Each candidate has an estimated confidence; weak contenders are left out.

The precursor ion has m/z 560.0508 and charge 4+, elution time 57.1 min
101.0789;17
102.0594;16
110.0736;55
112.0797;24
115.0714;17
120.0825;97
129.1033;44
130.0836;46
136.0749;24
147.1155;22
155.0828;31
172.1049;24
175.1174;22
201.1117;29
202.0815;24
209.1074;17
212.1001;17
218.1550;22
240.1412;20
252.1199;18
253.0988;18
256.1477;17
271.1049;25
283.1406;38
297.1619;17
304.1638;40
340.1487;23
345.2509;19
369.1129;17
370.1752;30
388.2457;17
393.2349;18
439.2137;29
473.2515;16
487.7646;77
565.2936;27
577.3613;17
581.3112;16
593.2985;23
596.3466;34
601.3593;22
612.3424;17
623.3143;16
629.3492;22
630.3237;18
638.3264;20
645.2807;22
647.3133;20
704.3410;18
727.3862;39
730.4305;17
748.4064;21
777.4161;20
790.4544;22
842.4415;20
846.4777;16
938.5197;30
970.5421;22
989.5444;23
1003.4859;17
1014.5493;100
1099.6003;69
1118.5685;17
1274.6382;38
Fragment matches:
- 147.1155: y1
- 596.3466: y6
- 727.3862: y7
- 629.3492: b6
- 129.1033: y1-H2O
- 612.3424: b6-NH3
- 110.0736: immonium H
- 120.0825: immonium F
Top candidate: KLNSSVFPGQQGGPLMHAVAAK
Estimated confidence: tentative, 60%
Other candidates: other (tentative, 40%)
Precursor neutral mass: 2236.174 Da

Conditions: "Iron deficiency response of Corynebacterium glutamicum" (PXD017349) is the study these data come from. Sample: Corynebacterium glutamicum ATCC 13032. The sample: strain: ATCC 13032; genotype: wild type; material: cells; medium: glucose minimal medium; time: late exponential phase; treatment: regular iron; dose: 36 µM iron. Protein cleavage by trypsin. Data were collected on TripleTOF 6600.